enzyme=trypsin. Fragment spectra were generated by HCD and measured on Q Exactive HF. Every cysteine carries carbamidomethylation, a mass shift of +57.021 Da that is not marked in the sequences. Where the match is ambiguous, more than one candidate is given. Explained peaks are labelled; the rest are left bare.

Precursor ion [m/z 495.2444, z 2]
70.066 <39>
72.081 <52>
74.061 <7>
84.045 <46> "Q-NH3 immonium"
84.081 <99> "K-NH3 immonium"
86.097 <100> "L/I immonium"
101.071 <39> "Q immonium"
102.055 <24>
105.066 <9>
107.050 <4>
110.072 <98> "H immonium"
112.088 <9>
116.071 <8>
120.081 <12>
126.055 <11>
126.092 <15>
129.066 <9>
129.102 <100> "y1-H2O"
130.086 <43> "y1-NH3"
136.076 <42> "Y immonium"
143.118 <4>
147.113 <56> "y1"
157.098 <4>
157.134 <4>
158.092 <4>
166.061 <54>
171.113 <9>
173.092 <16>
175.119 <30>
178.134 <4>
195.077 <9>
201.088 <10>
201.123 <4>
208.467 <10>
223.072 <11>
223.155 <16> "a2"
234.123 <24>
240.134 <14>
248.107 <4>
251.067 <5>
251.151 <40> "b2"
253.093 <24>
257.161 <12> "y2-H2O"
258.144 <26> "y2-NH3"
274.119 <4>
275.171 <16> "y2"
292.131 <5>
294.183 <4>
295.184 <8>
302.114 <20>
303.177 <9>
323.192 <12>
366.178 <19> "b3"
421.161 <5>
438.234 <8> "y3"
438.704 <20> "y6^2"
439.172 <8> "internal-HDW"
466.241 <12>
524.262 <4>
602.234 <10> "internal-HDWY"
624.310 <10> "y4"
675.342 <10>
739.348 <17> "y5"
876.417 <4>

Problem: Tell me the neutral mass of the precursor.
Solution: 988.474 Da, obtained as 2 × (m/z − 1.00728).

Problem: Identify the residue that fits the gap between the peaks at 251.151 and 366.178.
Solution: The gap is 115.027, which matches aspartate (D), residue mass 115.027.

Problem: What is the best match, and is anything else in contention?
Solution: IHDWYQK (0.99)

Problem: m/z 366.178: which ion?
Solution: mz=366.178; ion=b3; description=the first 3 residues (IHD), charge 1+